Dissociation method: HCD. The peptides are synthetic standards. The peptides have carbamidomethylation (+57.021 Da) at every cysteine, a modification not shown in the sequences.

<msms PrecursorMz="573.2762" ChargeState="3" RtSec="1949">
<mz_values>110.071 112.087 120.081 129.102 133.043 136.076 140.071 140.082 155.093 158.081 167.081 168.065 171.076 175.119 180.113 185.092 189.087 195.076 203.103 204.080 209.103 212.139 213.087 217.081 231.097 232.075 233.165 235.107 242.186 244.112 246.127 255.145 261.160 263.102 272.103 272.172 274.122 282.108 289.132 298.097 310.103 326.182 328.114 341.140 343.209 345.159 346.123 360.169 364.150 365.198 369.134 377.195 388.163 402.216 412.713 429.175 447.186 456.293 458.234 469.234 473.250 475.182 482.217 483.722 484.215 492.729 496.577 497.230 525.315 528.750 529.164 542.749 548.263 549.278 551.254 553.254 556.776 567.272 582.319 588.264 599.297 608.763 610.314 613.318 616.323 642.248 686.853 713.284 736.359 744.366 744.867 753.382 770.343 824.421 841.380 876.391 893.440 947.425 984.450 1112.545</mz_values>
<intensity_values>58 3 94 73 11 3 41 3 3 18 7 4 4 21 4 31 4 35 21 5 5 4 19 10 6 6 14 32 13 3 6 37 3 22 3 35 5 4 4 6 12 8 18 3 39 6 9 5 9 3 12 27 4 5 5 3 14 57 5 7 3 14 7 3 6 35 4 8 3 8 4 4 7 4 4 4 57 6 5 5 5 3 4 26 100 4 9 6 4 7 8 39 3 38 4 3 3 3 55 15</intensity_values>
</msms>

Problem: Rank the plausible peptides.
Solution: ETDFLKCAHCLAPR
Match probability: 0.99

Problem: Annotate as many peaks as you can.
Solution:
110.071: immonium H
112.087: immonium R-NH3
120.081: immonium F
133.043: immonium C(cam)
175.119: y1
189.087: internal TD-CO
203.103: a2
204.080: internal CA-CO
209.103: internal AH
213.087: b2-H2O
217.081: internal TD
231.097: b2
232.075: internal CA
233.165: internal FL-CO
235.107: internal DF-CO
242.186: internal LK
246.127: internal CL-CO
255.145: y2-NH3
261.160: internal FL
263.102: internal DF
272.172: y2
274.122: internal CL
289.132: internal KC
298.097: internal HC
326.182: y3-NH3
328.114: b3-H2O
343.209: y3
345.159: internal CLA
346.123: b3
360.169: internal KCA
364.150: internal TDF
369.134: internal CAH
377.195: y6++
402.216: internal LKC
412.713: y7++
456.293: y4
458.234: y11+++
473.250: internal LKCA
475.182: b4-H2O
482.217: internal AHCL
484.215: y8-NH3++
492.729: y8++
496.577: y12+++
497.230: internal KCAH
529.164: internal CAHC
542.749: b9-H2O++
548.263: y9-NH3++
556.776: y9++
567.272: prec-H2O+++
588.264: b5-H2O
599.297: y5-NH3
613.318: y10++
616.323: y5
686.853: y11++
736.359: y6-NH3
744.366: y12++
744.867: y12++ isotope
753.382: y6
824.421: y7
876.391: b7-H2O
947.425: b8-H2O
984.450: y8
1112.545: y9